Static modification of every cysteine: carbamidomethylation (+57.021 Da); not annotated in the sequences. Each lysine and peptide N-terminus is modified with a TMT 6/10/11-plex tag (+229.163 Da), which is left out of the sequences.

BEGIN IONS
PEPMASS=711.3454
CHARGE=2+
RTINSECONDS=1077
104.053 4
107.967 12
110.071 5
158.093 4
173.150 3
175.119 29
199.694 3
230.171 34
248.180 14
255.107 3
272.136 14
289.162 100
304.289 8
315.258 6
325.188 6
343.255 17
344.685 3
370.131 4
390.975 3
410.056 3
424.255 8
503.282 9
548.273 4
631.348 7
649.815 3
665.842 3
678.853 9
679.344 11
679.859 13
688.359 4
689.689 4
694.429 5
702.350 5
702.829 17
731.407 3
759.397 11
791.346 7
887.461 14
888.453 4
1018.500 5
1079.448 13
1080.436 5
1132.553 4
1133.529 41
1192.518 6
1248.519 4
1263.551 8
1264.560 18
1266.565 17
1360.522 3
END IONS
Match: LCQGAQMDNR
Estimated probability: 99%
Modified residues: only the fixed ones | Chemical formula: C53[13C]4H97N18[15N]O19S2 | Monoisotopic mass: 1420.6754 Da | Precursor error: +0.6 ppm | Matched intensity: 64% | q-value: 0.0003 | Observed mass: 1420.676 Da
Fragment assignments:
104.053 immonium M
158.093 y1-NH3
175.119 y1
230.171 intact tag
272.136 y2-NH3
289.162 y2
315.258 a1
343.255 b1
503.282 b2
631.348 b3
688.359 b4
702.350 precursor-H2O++
702.829 precursor-NH3++
731.407 a5
759.397 b5
791.346 y7
887.461 b6
1018.500 b7
1079.448 y9
1133.529 b8

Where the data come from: The sample derives from Rattus norvegicus. Adenohypophysis lysed in 8 M urea, reduced, alkylated, trypsin digested, TMT labelled, high-pH reverse-phase fractionated, IMAC phosphopeptide enrichment; EASY-nLC 1200 nanoLC coupled to Q Exactive HF-X, DDA, MaxQuant. Experimental condition: material: adenohypophysis; multiplexed conditions: negative control and GnRH (gonadorelin) treated. The proteins had been digested by trypsin. For these spectra the fragmentation method was HCD.